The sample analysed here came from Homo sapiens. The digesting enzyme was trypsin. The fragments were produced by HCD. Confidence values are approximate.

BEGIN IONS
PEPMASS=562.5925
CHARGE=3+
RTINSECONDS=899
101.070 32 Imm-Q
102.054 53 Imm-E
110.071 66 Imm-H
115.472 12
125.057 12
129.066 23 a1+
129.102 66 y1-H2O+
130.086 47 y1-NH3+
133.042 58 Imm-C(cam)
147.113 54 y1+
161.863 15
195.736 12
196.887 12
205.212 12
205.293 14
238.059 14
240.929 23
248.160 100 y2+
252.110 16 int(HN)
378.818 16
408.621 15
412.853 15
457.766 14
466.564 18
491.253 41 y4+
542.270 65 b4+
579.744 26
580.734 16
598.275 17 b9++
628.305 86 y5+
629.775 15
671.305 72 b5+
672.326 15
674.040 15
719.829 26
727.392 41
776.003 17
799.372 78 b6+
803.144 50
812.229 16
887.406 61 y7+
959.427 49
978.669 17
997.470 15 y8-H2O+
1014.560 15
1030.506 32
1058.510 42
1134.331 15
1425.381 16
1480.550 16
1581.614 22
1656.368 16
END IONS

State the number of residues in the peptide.
13 residues.

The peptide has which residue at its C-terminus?
That is lysine (K).

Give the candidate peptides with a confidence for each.
(ac)-NRTQEQC(cam)VHNETK - 99%

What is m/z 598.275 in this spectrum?
The peak at m/z 598.275 is the ion b9++, which here means the first 9 residues (NRTQEQCVH), charge 2+.